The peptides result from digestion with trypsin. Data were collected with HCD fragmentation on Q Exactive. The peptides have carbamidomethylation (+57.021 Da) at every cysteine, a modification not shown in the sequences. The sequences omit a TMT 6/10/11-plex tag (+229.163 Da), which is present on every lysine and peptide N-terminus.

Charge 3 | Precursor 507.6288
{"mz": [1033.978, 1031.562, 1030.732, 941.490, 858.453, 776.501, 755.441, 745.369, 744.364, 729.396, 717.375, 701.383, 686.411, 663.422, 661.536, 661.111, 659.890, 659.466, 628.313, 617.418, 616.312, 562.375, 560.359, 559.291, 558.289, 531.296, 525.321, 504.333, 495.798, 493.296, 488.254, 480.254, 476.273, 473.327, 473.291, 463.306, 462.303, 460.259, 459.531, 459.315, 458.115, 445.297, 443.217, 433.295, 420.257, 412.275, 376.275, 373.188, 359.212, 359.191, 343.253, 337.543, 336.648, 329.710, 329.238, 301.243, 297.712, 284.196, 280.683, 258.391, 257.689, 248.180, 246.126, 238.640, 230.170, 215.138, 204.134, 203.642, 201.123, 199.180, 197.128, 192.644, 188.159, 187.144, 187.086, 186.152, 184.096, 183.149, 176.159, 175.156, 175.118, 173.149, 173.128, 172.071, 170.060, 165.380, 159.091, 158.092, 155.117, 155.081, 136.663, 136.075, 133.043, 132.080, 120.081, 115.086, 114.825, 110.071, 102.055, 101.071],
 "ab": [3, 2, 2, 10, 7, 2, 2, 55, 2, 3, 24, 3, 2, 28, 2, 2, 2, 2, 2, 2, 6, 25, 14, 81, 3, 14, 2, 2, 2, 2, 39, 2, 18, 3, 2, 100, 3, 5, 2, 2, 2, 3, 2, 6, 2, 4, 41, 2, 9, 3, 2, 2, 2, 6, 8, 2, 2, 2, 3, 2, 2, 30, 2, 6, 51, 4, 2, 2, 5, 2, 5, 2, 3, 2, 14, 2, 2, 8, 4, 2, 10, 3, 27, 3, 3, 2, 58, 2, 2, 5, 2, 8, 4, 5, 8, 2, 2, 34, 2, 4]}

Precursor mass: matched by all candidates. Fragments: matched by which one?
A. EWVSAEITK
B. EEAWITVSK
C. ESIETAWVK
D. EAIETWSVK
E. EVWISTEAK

(B)
Matched b and y ions by option: 2 for A, 10 for B, 2 for C, 3 for D and 2 for E.

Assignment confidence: 99%
What each peak is:
102.06  Imm-E
159.09  Imm-W
173.13  int. TV-CO
187.14  int. IT-CO
197.13  int. IT-H2O
201.12  int. TV
215.14  int. IT
230.17  cleaved tag
359.21  b1
376.28  y1
445.30  y2-H2O
460.26  a2
463.31  y2
488.25  b2
531.30  a3
559.29  b3
562.38  y3
663.42  y4
717.38  a4
745.37  b4
776.50  y5
858.45  b5
941.49  b6-H2O